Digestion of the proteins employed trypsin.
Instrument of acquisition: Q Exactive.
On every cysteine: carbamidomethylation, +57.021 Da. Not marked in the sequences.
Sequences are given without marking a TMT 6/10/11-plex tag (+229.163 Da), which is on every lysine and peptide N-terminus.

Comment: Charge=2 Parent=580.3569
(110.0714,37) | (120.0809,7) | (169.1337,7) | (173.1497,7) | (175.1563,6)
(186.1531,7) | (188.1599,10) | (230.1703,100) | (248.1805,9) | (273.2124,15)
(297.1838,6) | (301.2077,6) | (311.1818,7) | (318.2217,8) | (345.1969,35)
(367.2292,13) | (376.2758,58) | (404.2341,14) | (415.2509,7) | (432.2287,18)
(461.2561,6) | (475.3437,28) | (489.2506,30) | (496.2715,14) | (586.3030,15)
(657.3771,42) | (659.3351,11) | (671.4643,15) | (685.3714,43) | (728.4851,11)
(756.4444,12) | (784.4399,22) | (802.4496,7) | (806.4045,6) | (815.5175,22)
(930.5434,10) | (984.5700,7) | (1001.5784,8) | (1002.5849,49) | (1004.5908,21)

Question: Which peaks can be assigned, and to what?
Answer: y1 +K (376.2758), y2 +V (475.3437), y4 +PV (671.4643), y5 +G (728.4851), y6 +S (815.5175), b1 +D (345.1969), b2 +S (432.2287), b3 +G (489.2506), b4 +P (586.3030), b5 +V (685.3714), b6 +V (784.4399), a2 (404.2341), a3 (461.2561), a5 (657.3771), a6 (756.4444), tag ion (230.1703)

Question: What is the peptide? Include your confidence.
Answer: DSGPVVK 99%

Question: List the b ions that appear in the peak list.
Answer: b1, b2, b3, b4, b5 and b6.